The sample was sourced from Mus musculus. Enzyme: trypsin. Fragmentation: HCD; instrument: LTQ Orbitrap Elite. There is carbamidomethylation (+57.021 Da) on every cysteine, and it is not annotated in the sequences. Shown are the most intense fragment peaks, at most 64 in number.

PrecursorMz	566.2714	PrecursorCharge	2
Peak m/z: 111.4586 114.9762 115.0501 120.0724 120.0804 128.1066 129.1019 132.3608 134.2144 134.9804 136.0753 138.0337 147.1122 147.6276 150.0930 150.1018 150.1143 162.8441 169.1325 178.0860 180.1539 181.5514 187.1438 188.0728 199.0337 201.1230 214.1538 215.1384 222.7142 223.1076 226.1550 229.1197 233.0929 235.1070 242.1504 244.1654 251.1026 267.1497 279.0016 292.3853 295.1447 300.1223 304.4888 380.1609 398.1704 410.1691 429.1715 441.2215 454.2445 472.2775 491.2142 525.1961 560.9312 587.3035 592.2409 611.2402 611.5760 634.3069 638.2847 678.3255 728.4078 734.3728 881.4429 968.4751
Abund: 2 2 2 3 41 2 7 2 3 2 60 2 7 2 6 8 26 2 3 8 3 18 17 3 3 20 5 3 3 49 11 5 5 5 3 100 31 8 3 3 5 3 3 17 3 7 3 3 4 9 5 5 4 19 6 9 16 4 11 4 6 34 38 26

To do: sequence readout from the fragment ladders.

Neutral mass 1130.528 Da (precursor m/z 566.2714, 2+).

Here is the y series, read from the C-terminus and starting from water plus a proton (19.018):
y1 147.1122: +128.0944 = K
y2 244.1654: +97.0532 = P
y4 472.2775: +228.1121 = tentatively D + L/I, or E + V, or M + P, order unknown
y5 587.3035: +115.0260 = D
y6 734.3728: +147.0693 = F
y7 881.4429: +147.0701 = F
y8 968.4751: +87.0322 = S
From the final y ion to the whole peptide (MH+): 163.06 = Y

b series, N-terminal residue first, counted from a proton (1.007):
b2 251.1026: +250.0953 = tentatively S + Y, order unknown
b3 398.1704: +147.0678 = F

Reading, N- to C-terminus: YSFFD[228.1121]PK (unresolved stretches are given as masses).

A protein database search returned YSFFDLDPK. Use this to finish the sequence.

Gap 228.1121 -> LD (228.111)
Whole peptide: calculated 1130.528 Da, measured 1130.528.

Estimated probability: 99%
Peak identities: y1 = 147.11; y2 = 244.17; y4 = 472.28; y5 = 587.30; y6 = 734.37; y7 = 881.44; y7(2+) = 441.22; y8 = 968.48; b2 = 251.10; b3 = 398.17; y1-H2O = 129.10; y2-H2O = 226.16; b2-H2O = 233.09; b3-H2O = 380.16; a2 = 223.11; int. DL-CO = 201.12; int. DL = 229.12; int. SF = 235.11; int. FF-CO = 267.15; int. FF = 295.14; int. FFD = 410.17; int. FDLD = 491.21; F immonium = 120.08; Y immonium = 136.08